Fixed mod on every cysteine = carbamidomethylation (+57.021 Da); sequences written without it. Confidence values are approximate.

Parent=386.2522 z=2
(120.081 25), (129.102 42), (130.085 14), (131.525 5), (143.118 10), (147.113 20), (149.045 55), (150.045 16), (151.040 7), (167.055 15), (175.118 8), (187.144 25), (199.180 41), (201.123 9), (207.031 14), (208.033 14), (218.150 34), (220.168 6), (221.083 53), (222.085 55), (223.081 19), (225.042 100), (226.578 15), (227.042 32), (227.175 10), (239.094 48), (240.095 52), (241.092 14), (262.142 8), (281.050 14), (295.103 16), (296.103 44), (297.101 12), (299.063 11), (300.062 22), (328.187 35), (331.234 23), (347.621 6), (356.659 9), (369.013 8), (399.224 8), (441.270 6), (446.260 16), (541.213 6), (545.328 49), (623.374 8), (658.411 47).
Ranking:
1. ILVDIAK, 0.99
Molecular formula: C36H66N8O10; Explained intensity: 32%; Backbone bonds with an ion: 6 of 6; Protein match: T-complex protein 1 subunit eta (CCT7, Q9SF16); Position in protein: 81-87; Species: Arabidopsis thaliana; Observed mass: 770.490 Da; Residues the ladder does not order: none
Fragment annotation: 129.102 (y1-H2O); 130.085 (y1-NH3); 147.113 (y1); 199.180 (a2); 201.123 (y2-NH3); 218.150 (y2); 227.175 (b2); 328.187 (int. LVD); 331.234 (y3); 399.224 (int. VDIA); 441.270 (b4); 446.260 (y4); 545.328 (y5); 658.411 (y6)

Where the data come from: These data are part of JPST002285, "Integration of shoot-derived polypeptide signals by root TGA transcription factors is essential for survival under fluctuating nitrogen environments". The sample under study is from Arabidopsis thaliana. Proteolytic enzyme: trypsin. Spectra were recorded on Orbitrap Exploris 480 using HCD fragmentation.